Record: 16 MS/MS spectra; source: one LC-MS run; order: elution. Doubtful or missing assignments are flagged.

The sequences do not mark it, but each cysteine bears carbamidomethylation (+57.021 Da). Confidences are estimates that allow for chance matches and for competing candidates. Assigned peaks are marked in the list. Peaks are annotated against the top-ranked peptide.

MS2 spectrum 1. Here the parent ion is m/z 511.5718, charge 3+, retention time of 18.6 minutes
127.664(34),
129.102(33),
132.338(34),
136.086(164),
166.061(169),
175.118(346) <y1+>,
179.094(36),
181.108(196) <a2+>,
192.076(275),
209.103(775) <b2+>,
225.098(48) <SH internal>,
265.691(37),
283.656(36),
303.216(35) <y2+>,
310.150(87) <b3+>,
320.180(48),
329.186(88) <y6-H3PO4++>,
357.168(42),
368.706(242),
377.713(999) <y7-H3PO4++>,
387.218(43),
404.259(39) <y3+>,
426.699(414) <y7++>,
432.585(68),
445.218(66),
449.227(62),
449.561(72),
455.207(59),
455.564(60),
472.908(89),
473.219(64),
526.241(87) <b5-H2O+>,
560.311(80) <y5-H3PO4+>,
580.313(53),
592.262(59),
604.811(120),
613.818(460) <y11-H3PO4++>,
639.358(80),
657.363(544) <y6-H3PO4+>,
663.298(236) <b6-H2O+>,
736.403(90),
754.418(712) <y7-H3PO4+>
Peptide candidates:
1) AHTFSHPPS[Phospho]STKR, low
2) AHTFSHPPSS[Phospho]TKR, low
Precursor neutral mass: 1531.694 Da

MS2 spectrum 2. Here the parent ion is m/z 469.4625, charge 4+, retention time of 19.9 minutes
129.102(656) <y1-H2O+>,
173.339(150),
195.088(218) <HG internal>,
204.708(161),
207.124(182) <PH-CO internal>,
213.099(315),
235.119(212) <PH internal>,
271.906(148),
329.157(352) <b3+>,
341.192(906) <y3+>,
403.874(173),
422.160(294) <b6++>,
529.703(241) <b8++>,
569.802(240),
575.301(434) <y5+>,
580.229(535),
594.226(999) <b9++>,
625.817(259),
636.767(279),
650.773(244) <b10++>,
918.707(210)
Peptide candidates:
1) GRDY[Phospho]RDNTELPHHGK, high
Cleavages seen: 6 of 14; Precursor neutral mass: 1873.821 Da

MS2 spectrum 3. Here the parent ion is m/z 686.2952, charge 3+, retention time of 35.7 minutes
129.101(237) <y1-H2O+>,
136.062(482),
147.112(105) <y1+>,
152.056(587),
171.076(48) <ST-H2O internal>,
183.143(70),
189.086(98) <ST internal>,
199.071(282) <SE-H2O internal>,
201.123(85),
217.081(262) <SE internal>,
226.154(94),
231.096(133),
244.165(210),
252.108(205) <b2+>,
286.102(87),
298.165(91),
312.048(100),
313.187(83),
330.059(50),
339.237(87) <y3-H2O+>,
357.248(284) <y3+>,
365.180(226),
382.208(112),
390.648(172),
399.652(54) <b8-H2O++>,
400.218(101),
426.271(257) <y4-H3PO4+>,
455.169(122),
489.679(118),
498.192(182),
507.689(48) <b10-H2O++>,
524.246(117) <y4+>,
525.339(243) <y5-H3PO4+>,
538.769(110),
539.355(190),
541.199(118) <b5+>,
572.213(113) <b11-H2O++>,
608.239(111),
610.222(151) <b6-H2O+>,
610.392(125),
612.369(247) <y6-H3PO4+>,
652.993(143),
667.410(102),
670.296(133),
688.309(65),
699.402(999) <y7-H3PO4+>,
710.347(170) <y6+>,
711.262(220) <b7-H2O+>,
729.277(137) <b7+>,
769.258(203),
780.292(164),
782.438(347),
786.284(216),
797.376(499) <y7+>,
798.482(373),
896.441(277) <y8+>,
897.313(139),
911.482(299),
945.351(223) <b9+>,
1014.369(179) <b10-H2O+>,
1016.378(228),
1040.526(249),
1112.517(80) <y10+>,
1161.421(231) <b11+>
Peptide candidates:
1) NHSDSSTSESEVSSVS[Phospho]PLK, very high
Cleavages seen: 10 of 18; Precursor neutral mass: 2055.864 Da

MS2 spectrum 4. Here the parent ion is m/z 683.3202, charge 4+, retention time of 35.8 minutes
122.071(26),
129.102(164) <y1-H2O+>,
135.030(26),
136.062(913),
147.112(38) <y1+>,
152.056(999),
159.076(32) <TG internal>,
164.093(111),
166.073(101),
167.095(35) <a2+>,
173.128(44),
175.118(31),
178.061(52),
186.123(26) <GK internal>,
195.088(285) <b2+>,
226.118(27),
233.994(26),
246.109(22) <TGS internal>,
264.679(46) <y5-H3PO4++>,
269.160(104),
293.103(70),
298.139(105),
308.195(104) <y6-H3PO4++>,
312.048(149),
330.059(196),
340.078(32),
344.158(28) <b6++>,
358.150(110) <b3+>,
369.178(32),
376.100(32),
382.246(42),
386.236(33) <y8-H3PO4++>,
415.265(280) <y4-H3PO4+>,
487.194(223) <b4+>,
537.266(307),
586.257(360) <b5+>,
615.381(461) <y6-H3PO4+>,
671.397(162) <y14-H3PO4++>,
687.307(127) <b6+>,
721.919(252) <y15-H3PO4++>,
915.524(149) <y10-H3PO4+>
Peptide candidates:
1) GHYEVTGSDDETGKLQGSGVSLAS[Phospho]KK, high
2) GHYEVTGSDDETGKLQGSGVS[Phospho]LASKK, very low
Cleavages seen: 6 of 25; Precursor neutral mass: 2729.252 Da

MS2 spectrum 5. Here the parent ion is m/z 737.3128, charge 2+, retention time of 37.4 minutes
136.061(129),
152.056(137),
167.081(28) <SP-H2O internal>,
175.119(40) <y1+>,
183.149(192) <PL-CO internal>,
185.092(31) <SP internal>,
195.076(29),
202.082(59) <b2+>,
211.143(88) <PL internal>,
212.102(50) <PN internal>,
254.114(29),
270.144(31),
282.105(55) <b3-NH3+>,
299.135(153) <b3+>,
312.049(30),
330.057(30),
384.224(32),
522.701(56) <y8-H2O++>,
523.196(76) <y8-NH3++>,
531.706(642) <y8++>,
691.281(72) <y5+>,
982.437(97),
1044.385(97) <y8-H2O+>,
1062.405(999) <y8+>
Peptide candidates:
1) NSPLPNCTY[Phospho]ATR, moderate
2) NSPLPNCTYAT[Phospho]R, very low
Precursor neutral mass: 1472.611 Da

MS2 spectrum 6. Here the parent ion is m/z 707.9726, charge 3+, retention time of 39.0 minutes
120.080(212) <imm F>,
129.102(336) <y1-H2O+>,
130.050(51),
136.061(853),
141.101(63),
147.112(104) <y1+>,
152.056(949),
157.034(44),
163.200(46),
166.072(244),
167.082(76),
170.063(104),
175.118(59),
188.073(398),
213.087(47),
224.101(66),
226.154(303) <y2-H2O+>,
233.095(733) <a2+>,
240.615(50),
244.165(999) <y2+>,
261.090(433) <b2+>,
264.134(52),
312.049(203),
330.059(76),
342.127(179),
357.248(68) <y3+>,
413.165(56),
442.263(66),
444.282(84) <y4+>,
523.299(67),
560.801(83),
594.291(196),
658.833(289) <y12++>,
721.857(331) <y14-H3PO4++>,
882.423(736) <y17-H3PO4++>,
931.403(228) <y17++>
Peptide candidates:
1) MESSFGS[Phospho]PSKQESSESLPK, moderate
2) MESSFGSPSKQES[Phospho]SESLPK, very low
Precursor neutral mass: 2120.896 Da

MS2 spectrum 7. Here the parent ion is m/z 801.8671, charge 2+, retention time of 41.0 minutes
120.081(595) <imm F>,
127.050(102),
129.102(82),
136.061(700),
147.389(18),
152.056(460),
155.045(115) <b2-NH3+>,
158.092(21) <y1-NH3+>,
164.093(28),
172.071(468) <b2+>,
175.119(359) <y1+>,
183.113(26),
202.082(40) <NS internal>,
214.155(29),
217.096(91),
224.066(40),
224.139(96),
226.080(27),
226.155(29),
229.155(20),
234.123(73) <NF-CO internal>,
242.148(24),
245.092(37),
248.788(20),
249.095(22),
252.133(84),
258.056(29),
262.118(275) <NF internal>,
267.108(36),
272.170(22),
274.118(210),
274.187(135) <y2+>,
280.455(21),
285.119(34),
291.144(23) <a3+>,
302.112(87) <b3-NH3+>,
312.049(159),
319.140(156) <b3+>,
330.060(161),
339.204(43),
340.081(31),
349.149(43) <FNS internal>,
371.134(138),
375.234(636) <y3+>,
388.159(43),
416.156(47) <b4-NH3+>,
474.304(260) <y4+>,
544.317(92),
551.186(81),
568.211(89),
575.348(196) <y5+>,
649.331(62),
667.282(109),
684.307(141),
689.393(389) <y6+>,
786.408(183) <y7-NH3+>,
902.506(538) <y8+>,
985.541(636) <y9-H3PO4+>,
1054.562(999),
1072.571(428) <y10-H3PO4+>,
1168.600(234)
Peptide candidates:
1) GNFNST[Phospho]VNNTVTVR, high
Cleavages seen: 9 of 13; Precursor neutral mass: 1601.720 Da

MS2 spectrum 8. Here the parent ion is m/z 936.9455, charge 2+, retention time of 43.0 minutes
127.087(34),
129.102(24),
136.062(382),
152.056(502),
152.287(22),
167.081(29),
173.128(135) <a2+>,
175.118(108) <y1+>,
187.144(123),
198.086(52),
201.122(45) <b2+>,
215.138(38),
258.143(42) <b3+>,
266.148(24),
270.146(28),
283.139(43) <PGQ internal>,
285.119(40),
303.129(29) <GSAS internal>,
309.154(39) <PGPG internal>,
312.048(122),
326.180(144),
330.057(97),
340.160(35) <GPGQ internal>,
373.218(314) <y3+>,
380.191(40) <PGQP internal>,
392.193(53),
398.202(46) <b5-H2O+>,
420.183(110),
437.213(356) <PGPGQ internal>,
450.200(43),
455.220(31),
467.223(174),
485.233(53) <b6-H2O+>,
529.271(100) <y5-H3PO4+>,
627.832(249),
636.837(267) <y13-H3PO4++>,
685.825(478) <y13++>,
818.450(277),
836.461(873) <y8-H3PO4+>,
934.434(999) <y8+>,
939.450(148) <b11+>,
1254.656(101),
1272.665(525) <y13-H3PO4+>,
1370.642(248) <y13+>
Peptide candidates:
1) SLGSASPGPGQPPLSS[Phospho]PTR, moderate
2) SLGSASPGPGQPPLS[Phospho]SPTR, very low
Precursor neutral mass: 1871.876 Da

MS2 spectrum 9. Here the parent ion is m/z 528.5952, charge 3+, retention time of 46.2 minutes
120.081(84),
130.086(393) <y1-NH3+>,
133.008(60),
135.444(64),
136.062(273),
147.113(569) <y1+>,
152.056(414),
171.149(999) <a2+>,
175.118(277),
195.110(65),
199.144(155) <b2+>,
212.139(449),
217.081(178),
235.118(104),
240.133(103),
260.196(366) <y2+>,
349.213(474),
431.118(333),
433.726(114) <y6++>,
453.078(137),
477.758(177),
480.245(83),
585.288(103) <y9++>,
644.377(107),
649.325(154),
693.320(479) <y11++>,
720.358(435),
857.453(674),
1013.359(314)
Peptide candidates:
1) VVSEDTSHY[Phospho]ILIK, high
Cleavages seen: 5 of 12; Precursor neutral mass: 1582.764 Da

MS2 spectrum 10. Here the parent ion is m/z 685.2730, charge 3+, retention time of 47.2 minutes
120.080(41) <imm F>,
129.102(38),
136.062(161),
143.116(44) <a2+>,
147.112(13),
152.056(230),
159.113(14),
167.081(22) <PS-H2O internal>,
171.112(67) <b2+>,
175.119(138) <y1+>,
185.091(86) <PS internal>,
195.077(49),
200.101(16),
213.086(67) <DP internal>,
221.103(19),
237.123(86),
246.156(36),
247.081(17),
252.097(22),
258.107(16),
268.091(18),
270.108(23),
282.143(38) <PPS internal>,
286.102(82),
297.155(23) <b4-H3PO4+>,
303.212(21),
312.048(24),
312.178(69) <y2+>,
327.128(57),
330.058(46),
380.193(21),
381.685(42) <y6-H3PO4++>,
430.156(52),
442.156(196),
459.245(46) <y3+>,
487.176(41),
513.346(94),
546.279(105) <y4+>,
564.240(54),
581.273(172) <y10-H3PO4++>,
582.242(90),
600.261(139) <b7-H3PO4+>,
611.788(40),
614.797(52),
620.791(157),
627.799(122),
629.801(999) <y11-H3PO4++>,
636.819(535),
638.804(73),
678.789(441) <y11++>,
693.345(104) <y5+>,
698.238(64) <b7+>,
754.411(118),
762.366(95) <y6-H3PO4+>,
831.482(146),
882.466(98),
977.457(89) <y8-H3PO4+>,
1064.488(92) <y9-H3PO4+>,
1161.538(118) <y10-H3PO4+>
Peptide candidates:
1) LGGS[Phospho]TSDPPSSQS[Phospho]FSFHR, low
2) LGGST[Phospho]SDPPSSQS[Phospho]FSFHR, very low
3) LGGSTS[Phospho]DPPSSQS[Phospho]FSFHR, very low
Precursor neutral mass: 2052.797 Da

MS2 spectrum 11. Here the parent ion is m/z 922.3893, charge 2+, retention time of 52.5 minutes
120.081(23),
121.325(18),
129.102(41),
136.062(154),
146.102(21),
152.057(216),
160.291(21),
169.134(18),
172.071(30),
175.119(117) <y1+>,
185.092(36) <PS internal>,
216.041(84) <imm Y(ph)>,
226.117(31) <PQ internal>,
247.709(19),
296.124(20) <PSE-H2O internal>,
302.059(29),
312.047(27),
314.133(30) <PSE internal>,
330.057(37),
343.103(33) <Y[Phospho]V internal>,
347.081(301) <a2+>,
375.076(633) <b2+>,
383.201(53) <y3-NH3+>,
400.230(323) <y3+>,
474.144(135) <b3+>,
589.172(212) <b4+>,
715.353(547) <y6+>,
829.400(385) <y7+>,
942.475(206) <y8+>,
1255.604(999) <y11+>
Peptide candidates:
1) MY[Phospho]VDPSEINPSMPQR, very high
Cleavages seen: 8 of 14; Precursor neutral mass: 1842.764 Da

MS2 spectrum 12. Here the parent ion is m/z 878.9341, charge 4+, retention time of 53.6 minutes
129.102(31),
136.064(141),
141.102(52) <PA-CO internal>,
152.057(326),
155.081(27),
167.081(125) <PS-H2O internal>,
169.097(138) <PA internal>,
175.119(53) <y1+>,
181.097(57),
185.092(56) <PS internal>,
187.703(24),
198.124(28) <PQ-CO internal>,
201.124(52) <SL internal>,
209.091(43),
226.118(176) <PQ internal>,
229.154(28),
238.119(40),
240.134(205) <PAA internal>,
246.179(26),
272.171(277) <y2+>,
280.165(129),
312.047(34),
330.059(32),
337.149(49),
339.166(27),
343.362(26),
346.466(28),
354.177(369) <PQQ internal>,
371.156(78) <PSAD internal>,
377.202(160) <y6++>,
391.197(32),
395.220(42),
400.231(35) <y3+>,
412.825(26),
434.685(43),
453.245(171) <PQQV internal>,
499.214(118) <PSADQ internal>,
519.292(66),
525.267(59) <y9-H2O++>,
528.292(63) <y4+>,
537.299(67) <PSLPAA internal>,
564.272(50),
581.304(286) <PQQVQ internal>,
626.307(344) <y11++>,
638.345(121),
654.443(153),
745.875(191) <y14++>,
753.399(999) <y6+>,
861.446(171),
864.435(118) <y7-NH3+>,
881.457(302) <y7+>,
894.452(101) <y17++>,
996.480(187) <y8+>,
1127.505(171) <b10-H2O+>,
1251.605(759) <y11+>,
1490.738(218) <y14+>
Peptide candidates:
1) QT[Phospho]PTPPTTQLPQQVQPSLPAAPSADQPQQQPR, very low
2) QTPT[Phospho]PPTTQLPQQVQPSLPAAPSADQPQQQPR, very low
3) QTPTPPTT[Phospho]QLPQQVQPSLPAAPSADQPQQQPR, very low
4) QTPTPPT[Phospho]TQLPQQVQPSLPAAPSADQPQQQPR, very low
Precursor neutral mass: 3511.707 Da

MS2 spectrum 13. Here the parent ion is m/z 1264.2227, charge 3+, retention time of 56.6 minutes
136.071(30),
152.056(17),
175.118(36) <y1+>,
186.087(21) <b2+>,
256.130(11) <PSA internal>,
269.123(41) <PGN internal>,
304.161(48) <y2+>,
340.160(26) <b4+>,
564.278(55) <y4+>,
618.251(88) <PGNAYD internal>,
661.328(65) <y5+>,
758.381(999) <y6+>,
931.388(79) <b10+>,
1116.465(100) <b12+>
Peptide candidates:
1) GQPGNAYDGAGQPSAAYLSM[Oxidation]SQGAVANANST[Phospho]PPPYER, very low
2) GQPGNAYDGAGQPSAAYLSM[Oxidation]SQGAVANANS[Phospho]TPPPYER, very low
3) GQPGNAYDGAGQPSAAY[Phospho]LSM[Oxidation]SQGAVANANSTPPPYER, very low
4) GQPGNAYDGAGQPSAAYLSM[Oxidation]S[Phospho]QGAVANANSTPPPYER, very low
Precursor neutral mass: 3789.646 Da

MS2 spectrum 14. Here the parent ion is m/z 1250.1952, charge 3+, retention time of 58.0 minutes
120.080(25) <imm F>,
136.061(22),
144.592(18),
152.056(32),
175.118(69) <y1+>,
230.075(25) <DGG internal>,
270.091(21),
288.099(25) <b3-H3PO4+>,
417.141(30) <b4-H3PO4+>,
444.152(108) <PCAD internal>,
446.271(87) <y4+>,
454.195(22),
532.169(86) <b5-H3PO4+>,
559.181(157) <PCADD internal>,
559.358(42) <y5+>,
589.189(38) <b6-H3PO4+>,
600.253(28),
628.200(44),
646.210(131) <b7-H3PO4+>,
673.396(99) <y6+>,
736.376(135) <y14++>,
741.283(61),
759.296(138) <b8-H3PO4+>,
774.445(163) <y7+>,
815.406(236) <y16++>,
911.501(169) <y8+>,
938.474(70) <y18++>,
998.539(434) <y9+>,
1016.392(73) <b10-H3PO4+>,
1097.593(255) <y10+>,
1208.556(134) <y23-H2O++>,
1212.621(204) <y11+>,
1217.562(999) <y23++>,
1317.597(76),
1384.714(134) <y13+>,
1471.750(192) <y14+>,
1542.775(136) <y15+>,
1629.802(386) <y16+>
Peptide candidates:
1) SMS[Phospho]EDGGLQESNPCADDFVSASTADVSHTNLGTIR, moderate
2) S[Phospho]MSEDGGLQESNPCADDFVSASTADVSHTNLGTIR, very low
Precursor neutral mass: 3747.564 Da

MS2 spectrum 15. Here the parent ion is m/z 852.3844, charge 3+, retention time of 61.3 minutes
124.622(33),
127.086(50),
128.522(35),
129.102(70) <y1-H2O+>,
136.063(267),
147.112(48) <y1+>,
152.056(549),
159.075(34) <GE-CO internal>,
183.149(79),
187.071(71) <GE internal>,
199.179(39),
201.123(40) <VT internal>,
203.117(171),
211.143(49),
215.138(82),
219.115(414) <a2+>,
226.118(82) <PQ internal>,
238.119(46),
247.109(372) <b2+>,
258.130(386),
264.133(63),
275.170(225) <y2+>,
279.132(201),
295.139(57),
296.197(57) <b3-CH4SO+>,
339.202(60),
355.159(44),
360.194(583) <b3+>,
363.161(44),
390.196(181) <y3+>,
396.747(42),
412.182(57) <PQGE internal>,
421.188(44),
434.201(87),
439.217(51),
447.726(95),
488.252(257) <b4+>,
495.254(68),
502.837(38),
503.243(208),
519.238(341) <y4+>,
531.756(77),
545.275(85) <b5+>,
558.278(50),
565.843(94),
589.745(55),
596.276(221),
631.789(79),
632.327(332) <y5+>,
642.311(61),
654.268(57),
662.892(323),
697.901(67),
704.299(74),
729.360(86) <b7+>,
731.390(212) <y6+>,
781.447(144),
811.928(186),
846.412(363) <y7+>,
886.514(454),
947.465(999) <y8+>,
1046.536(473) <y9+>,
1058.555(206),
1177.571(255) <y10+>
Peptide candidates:
1) M[Oxidation]VIQGPSS[Phospho]PQGEAMVTDVLEDQK, high
2) M[Oxidation]VIQGPS[Phospho]SPQGEAMVTDVLEDQK, very low
Cleavages seen: 15 of 22; Precursor neutral mass: 2554.131 Da

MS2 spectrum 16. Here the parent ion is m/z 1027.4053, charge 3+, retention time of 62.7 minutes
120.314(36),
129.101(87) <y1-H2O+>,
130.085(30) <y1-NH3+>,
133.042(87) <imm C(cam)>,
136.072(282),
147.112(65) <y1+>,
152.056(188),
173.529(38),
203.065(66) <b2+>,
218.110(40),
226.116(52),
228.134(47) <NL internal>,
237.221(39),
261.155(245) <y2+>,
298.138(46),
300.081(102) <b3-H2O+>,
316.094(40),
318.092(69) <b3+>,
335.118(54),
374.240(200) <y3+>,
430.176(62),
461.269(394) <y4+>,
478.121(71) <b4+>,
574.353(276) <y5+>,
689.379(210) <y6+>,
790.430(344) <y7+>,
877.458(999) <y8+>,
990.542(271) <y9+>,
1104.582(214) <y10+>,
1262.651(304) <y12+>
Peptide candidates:
1) DSDCSS[Phospho]LCTSESMDYGTNLSTDLSLNK, very low
2) DSDCSSLCTSES[Phospho]MDYGTNLSTDLSLNK, very low
3) DSDCSSLCTS[Phospho]ESMDYGTNLSTDLSLNK, very low
4) DSDCS[Phospho]SLCTSESMDYGTNLSTDLSLNK, very low
Precursor neutral mass: 3079.194 Da

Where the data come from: Species: Homo sapiens. Sample details: material: cancer cell line. Protein cleavage by trypsin. Instrument = Q Exactive Plus.